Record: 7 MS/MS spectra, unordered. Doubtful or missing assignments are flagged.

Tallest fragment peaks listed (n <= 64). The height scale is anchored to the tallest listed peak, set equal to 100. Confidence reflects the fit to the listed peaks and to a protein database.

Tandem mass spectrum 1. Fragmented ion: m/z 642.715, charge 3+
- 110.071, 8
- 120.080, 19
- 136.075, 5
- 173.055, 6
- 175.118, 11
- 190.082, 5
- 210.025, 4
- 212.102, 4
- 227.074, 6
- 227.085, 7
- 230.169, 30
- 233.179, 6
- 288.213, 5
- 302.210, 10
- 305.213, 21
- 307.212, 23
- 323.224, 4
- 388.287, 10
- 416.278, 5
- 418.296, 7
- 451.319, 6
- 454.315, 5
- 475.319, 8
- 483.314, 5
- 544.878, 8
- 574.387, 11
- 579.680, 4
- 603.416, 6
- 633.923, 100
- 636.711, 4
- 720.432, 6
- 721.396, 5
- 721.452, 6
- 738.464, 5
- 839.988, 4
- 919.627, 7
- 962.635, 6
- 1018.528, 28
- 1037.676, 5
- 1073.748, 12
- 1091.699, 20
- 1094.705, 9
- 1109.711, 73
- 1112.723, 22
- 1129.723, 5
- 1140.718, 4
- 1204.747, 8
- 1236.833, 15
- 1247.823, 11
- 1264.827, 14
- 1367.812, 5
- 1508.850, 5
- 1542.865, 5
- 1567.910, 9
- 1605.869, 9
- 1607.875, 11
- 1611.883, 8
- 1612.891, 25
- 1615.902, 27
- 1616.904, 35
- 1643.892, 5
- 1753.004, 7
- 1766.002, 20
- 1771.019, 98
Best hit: (tmtpro)-LGK(tmtpro)PAEYAQLAR isolated at M+1 45%
Fragment annotation:
- 110.071, 8 [n/a]
- 120.080, 19 [n/a]
- 136.075, 5 [Y immonium]
- 173.055, 6 [n/a]
- 175.118, 11 [y1]
- 190.082, 5 [n/a]
- 210.025, 4 [n/a]
- 212.102, 4 [n/a]
- 227.074, 6 [n/a]
- 227.085, 7 [n/a]
- 230.169, 30 [n/a]
- 233.179, 6 [n/a]
- 288.213, 5 [n/a]
- 302.210, 10 [n/a]
- 305.213, 21 [whole tag]
- 307.212, 23 [n/a]
- 323.224, 4 [n/a]
- 388.287, 10 [n/a]
- 416.278, 5 [n/a]
- 418.296, 7 [b1]
- 451.319, 6 [n/a]
- 454.315, 5 [b3++]
- 475.319, 8 [b2]
- 483.314, 5 [n/a]
- 544.878, 8 [n/a]
- 574.387, 11 [n/a]
- 579.680, 4 [n/a]
- 603.416, 6 [n/a]
- 633.923, 100 [n/a]
- 636.711, 4 [p-NH3+++]
- 720.432, 6 [n/a]
- 721.396, 5 [y6]
- 721.452, 6 [n/a]
- 738.464, 5 [n/a]
- 839.988, 4 [n/a]
- 919.627, 7 [n/a]
- 962.635, 6 [n/a]
- 1018.528, 28 [y9]
- 1037.676, 5 [n/a]
- 1073.748, 12 [n/a]
- 1091.699, 20 [n/a]
- 1094.705, 9 [n/a]
- 1109.711, 73 [n/a]
- 1112.723, 22 [n/a]
- 1129.723, 5 [n/a]
- 1140.718, 4 [n/a]
- 1204.747, 8 [b6]
- 1236.833, 15 [n/a]
- 1247.823, 11 [n/a]
- 1264.827, 14 [n/a]
- 1367.812, 5 [b7]
- 1508.850, 5 [n/a]
- 1542.865, 5 [n/a]
- 1567.910, 9 [n/a]
- 1605.869, 9 [n/a]
- 1607.875, 11 [n/a]
- 1611.883, 8 [n/a]
- 1612.891, 25 [n/a]
- 1615.902, 27 [n/a]
- 1616.904, 35 [n/a]
- 1643.892, 5 [n/a]
- 1753.004, 7 [n/a]
- 1766.002, 20 [n/a]
- 1771.019, 98 [n/a]

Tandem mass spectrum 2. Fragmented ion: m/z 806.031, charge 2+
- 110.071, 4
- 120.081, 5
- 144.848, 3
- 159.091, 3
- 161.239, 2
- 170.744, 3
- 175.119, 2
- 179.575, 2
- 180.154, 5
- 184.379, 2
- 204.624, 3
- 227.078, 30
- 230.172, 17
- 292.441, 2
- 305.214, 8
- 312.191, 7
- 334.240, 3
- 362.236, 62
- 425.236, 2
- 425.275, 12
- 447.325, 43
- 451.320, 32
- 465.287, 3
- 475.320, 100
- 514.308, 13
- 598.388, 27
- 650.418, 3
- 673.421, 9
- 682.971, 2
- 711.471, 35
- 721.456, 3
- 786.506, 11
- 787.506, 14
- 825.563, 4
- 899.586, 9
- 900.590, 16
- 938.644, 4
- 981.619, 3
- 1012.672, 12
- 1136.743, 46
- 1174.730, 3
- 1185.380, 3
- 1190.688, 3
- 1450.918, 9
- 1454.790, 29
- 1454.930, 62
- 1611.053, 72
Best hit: (tmtpro)-GIPTLILFK(tmtpro) isolated at M+1 99%
Molecular formula: C66[13C]14H134N12[15N]4O17
Backbone bonds with an ion: 7 of 8
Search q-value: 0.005
Fragment annotation:
- 110.071, 4 [n/a]
- 120.081, 5 [F immonium]
- 144.848, 3 [n/a]
- 159.091, 3 [n/a]
- 161.239, 2 [n/a]
- 170.744, 3 [n/a]
- 175.119, 2 [n/a]
- 179.575, 2 [n/a]
- 180.154, 5 [n/a]
- 184.379, 2 [n/a]
- 204.624, 3 [n/a]
- 227.078, 30 [n/a]
- 230.172, 17 [n/a]
- 292.441, 2 [n/a]
- 305.214, 8 [whole tag]
- 312.191, 7 [int IPT]
- 334.240, 3 [a1]
- 362.236, 62 [b1]
- 425.236, 2 [n/a]
- 425.275, 12 [int IPTL]
- 447.325, 43 [a2]
- 451.320, 32 [y1]
- 465.287, 3 [n/a]
- 475.320, 100 [b2]
- 514.308, 13 [n/a]
- 598.388, 27 [y2]
- 650.418, 3 [n/a]
- 673.421, 9 [b4]
- 682.971, 2 [n/a]
- 711.471, 35 [y3]
- 721.456, 3 [n/a]
- 786.506, 11 [b5]
- 787.506, 14 [b5 M+1]
- 825.563, 4 [n/a]
- 899.586, 9 [b6]
- 900.590, 16 [b6 M+1]
- 938.644, 4 [n/a]
- 981.619, 3 [n/a]
- 1012.672, 12 [b7]
- 1136.743, 46 [n/a]
- 1174.730, 3 [n/a]
- 1185.380, 3 [n/a]
- 1190.688, 3 [n/a]
- 1450.918, 9 [n/a]
- 1454.790, 29 [n/a]
- 1454.930, 62 [n/a]
- 1611.053, 72 [n/a]

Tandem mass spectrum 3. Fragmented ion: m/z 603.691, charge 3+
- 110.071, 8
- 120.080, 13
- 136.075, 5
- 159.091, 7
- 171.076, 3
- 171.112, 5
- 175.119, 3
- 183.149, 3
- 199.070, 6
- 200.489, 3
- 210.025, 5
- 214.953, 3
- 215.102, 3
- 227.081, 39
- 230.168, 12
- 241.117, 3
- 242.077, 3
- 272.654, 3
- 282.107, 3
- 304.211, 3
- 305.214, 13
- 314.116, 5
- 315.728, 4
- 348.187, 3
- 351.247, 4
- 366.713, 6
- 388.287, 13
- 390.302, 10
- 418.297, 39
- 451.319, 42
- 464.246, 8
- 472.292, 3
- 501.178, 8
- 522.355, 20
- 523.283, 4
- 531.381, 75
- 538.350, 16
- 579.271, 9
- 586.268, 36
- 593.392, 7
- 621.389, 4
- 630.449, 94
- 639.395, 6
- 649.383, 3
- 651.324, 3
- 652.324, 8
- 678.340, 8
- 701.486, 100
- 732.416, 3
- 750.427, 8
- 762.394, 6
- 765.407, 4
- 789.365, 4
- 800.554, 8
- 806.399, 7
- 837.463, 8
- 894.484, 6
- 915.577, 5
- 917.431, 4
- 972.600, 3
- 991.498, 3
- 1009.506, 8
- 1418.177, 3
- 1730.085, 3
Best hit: (tmtpro)-ILVAVDGSE(-h2o)TSK(tmtpro) 70%; (tmtpro)-ILVAVDGSET(-h2o)SK(tmtpro) 15%
Fragment annotation under the best match:
- 110.071, 8 [n/a]
- 120.080, 13 [n/a]
- 136.075, 5 [n/a]
- 159.091, 7 [n/a]
- 171.076, 3 [int SE(-h2o)-CO]
- 171.112, 5 [int VA]
- 175.119, 3 [n/a]
- 183.149, 3 [n/a]
- 199.070, 6 [int SE(-h2o)]
- 200.489, 3 [n/a]
- 210.025, 5 [n/a]
- 214.953, 3 [n/a]
- 215.102, 3 [int VD]
- 227.081, 39 [n/a]
- 230.168, 12 [n/a]
- 241.117, 3 [n/a]
- 242.077, 3 [n/a]
- 272.654, 3 [n/a]
- 282.107, 3 [n/a]
- 304.211, 3 [n/a]
- 305.214, 13 [whole tag]
- 314.116, 5 [n/a]
- 315.728, 4 [n/a]
- 348.187, 3 [n/a]
- 351.247, 4 [n/a]
- 366.713, 6 [y4-H2O++]
- 388.287, 13 [n/a]
- 390.302, 10 [a1]
- 418.297, 39 [b1]
- 451.319, 42 [y1]
- 464.246, 8 [n/a]
- 472.292, 3 [n/a]
- 501.178, 8 [n/a]
- 522.355, 20 [n/a]
- 523.283, 4 [n/a]
- 531.381, 75 [b2]
- 538.350, 16 [y2]
- 579.271, 9 [n/a]
- 586.268, 36 [n/a]
- 593.392, 7 [n/a]
- 621.389, 4 [y3-H2O]
- 630.449, 94 [b3]
- 639.395, 6 [y3]
- 649.383, 3 [n/a]
- 651.324, 3 [n/a]
- 652.324, 8 [n/a]
- 678.340, 8 [n/a]
- 701.486, 100 [b4]
- 732.416, 3 [y4-H2O]
- 750.427, 8 [y4]
- 762.394, 6 [n/a]
- 765.407, 4 [n/a]
- 789.365, 4 [n/a]
- 800.554, 8 [b5]
- 806.399, 7 [n/a]
- 837.463, 8 [y5]
- 894.484, 6 [y6]
- 915.577, 5 [b6]
- 917.431, 4 [n/a]
- 972.600, 3 [b7]
- 991.498, 3 [y7-H2O]
- 1009.506, 8 [y7]
- 1418.177, 3 [n/a]
- 1730.085, 3 [n/a]

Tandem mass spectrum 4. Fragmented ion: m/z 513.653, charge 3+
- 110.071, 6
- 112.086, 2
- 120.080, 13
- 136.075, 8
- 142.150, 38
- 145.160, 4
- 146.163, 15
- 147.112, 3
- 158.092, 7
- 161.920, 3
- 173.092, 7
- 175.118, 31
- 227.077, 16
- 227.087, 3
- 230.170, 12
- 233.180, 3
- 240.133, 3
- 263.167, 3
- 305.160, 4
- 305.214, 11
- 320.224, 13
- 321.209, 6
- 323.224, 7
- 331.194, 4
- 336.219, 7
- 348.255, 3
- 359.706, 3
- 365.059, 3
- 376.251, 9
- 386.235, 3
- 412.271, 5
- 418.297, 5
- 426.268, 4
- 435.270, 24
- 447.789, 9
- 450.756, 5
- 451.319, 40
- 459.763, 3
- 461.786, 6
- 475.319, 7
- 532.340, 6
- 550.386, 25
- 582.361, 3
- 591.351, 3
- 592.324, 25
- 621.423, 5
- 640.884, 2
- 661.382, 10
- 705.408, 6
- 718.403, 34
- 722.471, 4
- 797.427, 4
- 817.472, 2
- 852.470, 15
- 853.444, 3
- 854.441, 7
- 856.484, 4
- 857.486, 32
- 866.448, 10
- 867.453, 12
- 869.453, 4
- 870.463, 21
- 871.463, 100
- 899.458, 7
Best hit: (tmtpro)-AVGEGVTAVK(tmtpro) 99%
Molecular formula: C56[13C]14H121N13[15N]4O20
Backbone bonds with an ion: 9 of 9
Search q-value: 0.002
Specificity: one end was not made by the enzyme
Fragment annotation:
- 110.071, 6 [n/a]
- 112.086, 2 [n/a]
- 120.080, 13 [n/a]
- 136.075, 8 [n/a]
- 142.150, 38 [n/a]
- 145.160, 4 [n/a]
- 146.163, 15 [n/a]
- 147.112, 3 [n/a]
- 158.092, 7 [n/a]
- 161.920, 3 [n/a]
- 173.092, 7 [n/a]
- 175.118, 31 [n/a]
- 227.077, 16 [n/a]
- 227.087, 3 [n/a]
- 230.170, 12 [n/a]
- 233.180, 3 [n/a]
- 240.133, 3 [n/a]
- 263.167, 3 [n/a]
- 305.160, 4 [n/a]
- 305.214, 11 [whole tag]
- 320.224, 13 [n/a]
- 321.209, 6 [n/a]
- 323.224, 7 [n/a]
- 331.194, 4 [n/a]
- 336.219, 7 [n/a]
- 348.255, 3 [a1]
- 359.706, 3 [n/a]
- 365.059, 3 [n/a]
- 376.251, 9 [b1]
- 386.235, 3 [n/a]
- 412.271, 5 [n/a]
- 418.297, 5 [n/a]
- 426.268, 4 [n/a]
- 435.270, 24 [n/a]
- 447.789, 9 [n/a]
- 450.756, 5 [n/a]
- 451.319, 40 [y1]
- 459.763, 3 [n/a]
- 461.786, 6 [n/a]
- 475.319, 7 [b2]
- 532.340, 6 [b3]
- 550.386, 25 [y2]
- 582.361, 3 [n/a]
- 591.351, 3 [n/a]
- 592.324, 25 [n/a]
- 621.423, 5 [y3]
- 640.884, 2 [n/a]
- 661.382, 10 [b4]
- 705.408, 6 [n/a]
- 718.403, 34 [b5]
- 722.471, 4 [y4]
- 797.427, 4 [n/a]
- 817.472, 2 [b6]
- 852.470, 15 [n/a]
- 853.444, 3 [n/a]
- 854.441, 7 [n/a]
- 856.484, 4 [n/a]
- 857.486, 32 [n/a]
- 866.448, 10 [n/a]
- 867.453, 12 [n/a]
- 869.453, 4 [n/a]
- 870.463, 21 [n/a]
- 871.463, 100 [n/a]
- 899.458, 7 [n/a]

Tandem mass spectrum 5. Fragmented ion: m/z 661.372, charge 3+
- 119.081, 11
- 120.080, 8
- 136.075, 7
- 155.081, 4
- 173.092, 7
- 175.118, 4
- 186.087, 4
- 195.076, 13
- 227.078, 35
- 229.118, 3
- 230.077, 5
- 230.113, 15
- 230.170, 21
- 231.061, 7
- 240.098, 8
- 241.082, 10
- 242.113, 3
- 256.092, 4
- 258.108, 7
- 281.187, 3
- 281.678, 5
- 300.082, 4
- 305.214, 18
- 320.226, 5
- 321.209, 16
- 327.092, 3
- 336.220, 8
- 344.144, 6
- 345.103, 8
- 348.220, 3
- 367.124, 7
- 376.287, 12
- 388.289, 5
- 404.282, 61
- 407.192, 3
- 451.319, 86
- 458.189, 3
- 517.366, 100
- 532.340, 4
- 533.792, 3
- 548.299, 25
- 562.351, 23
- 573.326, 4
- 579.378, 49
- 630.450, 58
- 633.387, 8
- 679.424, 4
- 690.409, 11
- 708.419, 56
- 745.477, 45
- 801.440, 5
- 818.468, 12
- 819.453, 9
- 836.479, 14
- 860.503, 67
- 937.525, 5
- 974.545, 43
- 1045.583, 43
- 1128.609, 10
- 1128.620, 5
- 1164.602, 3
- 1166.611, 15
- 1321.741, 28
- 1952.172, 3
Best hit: (tmtpro)-VLLDDNATQEQK(tmtpro) 99%
Molecular formula: C73[13C]14H146N18[15N]4O29
Backbone bonds with an ion: 11 of 11
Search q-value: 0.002
Specificity: one end was not made by the enzyme
Fragment annotation:
- 119.081, 11 [n/a]
- 120.080, 8 [n/a]
- 136.075, 7 [n/a]
- 155.081, 4 [int AT-H2O]
- 173.092, 7 [int AT]
- 175.118, 4 [n/a]
- 186.087, 4 [int NA]
- 195.076, 13 [n/a]
- 227.078, 35 [n/a]
- 229.118, 3 [int LD]
- 230.077, 5 [int DN]
- 230.113, 15 [int TQ]
- 230.170, 21 [n/a]
- 231.061, 7 [int DD]
- 240.098, 8 [int QE-H2O]
- 241.082, 10 [n/a]
- 242.113, 3 [n/a]
- 256.092, 4 [n/a]
- 258.108, 7 [int QE]
- 281.187, 3 [n/a]
- 281.678, 5 [y2-NH3++]
- 300.082, 4 [n/a]
- 305.214, 18 [whole tag]
- 320.226, 5 [n/a]
- 321.209, 16 [n/a]
- 327.092, 3 [n/a]
- 336.220, 8 [n/a]
- 344.144, 6 [int LDD]
- 345.103, 8 [int DDN]
- 348.220, 3 [n/a]
- 367.124, 7 [n/a]
- 376.287, 12 [a1]
- 388.289, 5 [n/a]
- 404.282, 61 [b1]
- 407.192, 3 [n/a]
- 451.319, 86 [y1]
- 458.189, 3 [int LDDN]
- 517.366, 100 [b2]
- 532.340, 4 [n/a]
- 533.792, 3 [n/a]
- 548.299, 25 [n/a]
- 562.351, 23 [y2-NH3]
- 573.326, 4 [n/a]
- 579.378, 49 [y2]
- 630.450, 58 [b3]
- 633.387, 8 [n/a]
- 679.424, 4 [n/a]
- 690.409, 11 [y3-H2O]
- 708.419, 56 [y3]
- 745.477, 45 [b4]
- 801.440, 5 [n/a]
- 818.468, 12 [y4-H2O]
- 819.453, 9 [y4-NH3]
- 836.479, 14 [y4]
- 860.503, 67 [b5]
- 937.525, 5 [y5]
- 974.545, 43 [b6]
- 1045.583, 43 [b7]
- 1128.609, 10 [n/a]
- 1128.620, 5 [b8-H2O]
- 1164.602, 3 [n/a]
- 1166.611, 15 [n/a]
- 1321.741, 28 [n/a]
- 1952.172, 3 [n/a]

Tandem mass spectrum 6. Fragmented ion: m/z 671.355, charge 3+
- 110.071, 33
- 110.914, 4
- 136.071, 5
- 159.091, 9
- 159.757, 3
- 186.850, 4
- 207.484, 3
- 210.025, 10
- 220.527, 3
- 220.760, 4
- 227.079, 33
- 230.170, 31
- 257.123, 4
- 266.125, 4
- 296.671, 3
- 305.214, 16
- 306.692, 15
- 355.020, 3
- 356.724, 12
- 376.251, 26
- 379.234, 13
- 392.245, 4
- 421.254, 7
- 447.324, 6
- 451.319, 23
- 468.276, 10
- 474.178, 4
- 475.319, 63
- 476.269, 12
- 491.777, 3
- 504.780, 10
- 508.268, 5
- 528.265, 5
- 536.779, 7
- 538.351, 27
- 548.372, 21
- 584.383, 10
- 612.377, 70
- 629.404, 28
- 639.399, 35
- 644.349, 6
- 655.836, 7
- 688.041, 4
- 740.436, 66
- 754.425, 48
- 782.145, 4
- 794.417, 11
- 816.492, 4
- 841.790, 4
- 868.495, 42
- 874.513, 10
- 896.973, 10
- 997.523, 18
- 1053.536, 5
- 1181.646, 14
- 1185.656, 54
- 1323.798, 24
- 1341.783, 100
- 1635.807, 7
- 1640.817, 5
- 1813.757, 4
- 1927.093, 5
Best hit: (tmtpro)-AVHQQM(ox)GWDTSK(tmtpro) 99%
Molecular formula: C75[13C]14H140N20[15N]4O26S
Backbone bonds with an ion: 11 of 11
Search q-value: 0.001
Specificity: one end was not made by the enzyme
Fragment annotation:
- 110.071, 33 [H immonium]
- 110.914, 4 [n/a]
- 136.071, 5 [n/a]
- 159.091, 9 [W immonium]
- 159.757, 3 [n/a]
- 186.850, 4 [n/a]
- 207.484, 3 [n/a]
- 210.025, 10 [n/a]
- 220.527, 3 [n/a]
- 220.760, 4 [n/a]
- 227.079, 33 [n/a]
- 230.170, 31 [n/a]
- 257.123, 4 [int QQ]
- 266.125, 4 [int HQ]
- 296.671, 3 [n/a]
- 305.214, 16 [whole tag]
- 306.692, 15 [b3++]
- 355.020, 3 [n/a]
- 356.724, 12 [n/a]
- 376.251, 26 [b1]
- 379.234, 13 [n/a]
- 392.245, 4 [n/a]
- 421.254, 7 [n/a]
- 447.324, 6 [a2]
- 451.319, 23 [y1]
- 468.276, 10 [n/a]
- 474.178, 4 [n/a]
- 475.319, 63 [b2]
- 476.269, 12 [n/a]
- 491.777, 3 [n/a]
- 504.780, 10 [n/a]
- 508.268, 5 [b6++]
- 528.265, 5 [b7-NH3++]
- 536.779, 7 [b7++]
- 538.351, 27 [y2]
- 548.372, 21 [n/a]
- 584.383, 10 [a3]
- 612.377, 70 [b3]
- 629.404, 28 [n/a]
- 639.399, 35 [y3]
- 644.349, 6 [n/a]
- 655.836, 7 [n/a]
- 688.041, 4 [n/a]
- 740.436, 66 [b4]
- 754.425, 48 [y4]
- 782.145, 4 [n/a]
- 794.417, 11 [n/a]
- 816.492, 4 [n/a]
- 841.790, 4 [n/a]
- 868.495, 42 [b5]
- 874.513, 10 [n/a]
- 896.973, 10 [n/a]
- 997.523, 18 [y6]
- 1053.536, 5 [n/a]
- 1181.646, 14 [n/a]
- 1185.656, 54 [n/a]
- 1323.798, 24 [n/a]
- 1341.783, 100 [n/a]
- 1635.807, 7 [n/a]
- 1640.817, 5 [n/a]
- 1813.757, 4 [n/a]
- 1927.093, 5 [n/a]

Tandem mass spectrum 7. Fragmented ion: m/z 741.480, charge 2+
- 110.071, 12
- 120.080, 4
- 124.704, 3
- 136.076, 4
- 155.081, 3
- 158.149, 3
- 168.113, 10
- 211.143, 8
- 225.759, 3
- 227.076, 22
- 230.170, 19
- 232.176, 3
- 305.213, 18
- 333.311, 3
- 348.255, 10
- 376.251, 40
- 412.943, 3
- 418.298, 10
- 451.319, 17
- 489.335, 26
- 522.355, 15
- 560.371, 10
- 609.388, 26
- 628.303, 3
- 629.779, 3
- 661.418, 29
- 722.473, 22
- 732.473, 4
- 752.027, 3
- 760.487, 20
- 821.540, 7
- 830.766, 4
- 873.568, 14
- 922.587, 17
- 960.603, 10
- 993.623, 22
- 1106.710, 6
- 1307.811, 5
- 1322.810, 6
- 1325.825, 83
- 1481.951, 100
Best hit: (tmtpro)-AIATVLSAK(tmtpro) 99%
Molecular formula: C55[13C]14H122N12[15N]4O18
Backbone bonds with an ion: 8 of 8
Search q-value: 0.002
Specificity: one end was not made by the enzyme
Fragment annotation:
- 110.071, 12 [n/a]
- 120.080, 4 [n/a]
- 124.704, 3 [n/a]
- 136.076, 4 [n/a]
- 155.081, 3 [n/a]
- 158.149, 3 [n/a]
- 168.113, 10 [n/a]
- 211.143, 8 [n/a]
- 225.759, 3 [n/a]
- 227.076, 22 [n/a]
- 230.170, 19 [n/a]
- 232.176, 3 [n/a]
- 305.213, 18 [whole tag]
- 333.311, 3 [n/a]
- 348.255, 10 [a1]
- 376.251, 40 [b1]
- 412.943, 3 [n/a]
- 418.298, 10 [n/a]
- 451.319, 17 [y1]
- 489.335, 26 [b2]
- 522.355, 15 [y2]
- 560.371, 10 [b3]
- 609.388, 26 [y3]
- 628.303, 3 [n/a]
- 629.779, 3 [n/a]
- 661.418, 29 [b4]
- 722.473, 22 [y4]
- 732.473, 4 [p-H2O++]
- 752.027, 3 [n/a]
- 760.487, 20 [b5]
- 821.540, 7 [y5]
- 830.766, 4 [n/a]
- 873.568, 14 [b6]
- 922.587, 17 [y6]
- 960.603, 10 [b7]
- 993.623, 22 [y7]
- 1106.710, 6 [y8]
- 1307.811, 5 [n/a]
- 1322.810, 6 [n/a]
- 1325.825, 83 [n/a]
- 1481.951, 100 [p]

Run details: Proteins were proteolysed with trypsin. The mass spectrometer was Orbitrap Exploris 480. These are deconvoluted peaks, so an ion of higher charge, the precursor included, can appear at its 1+ m/z.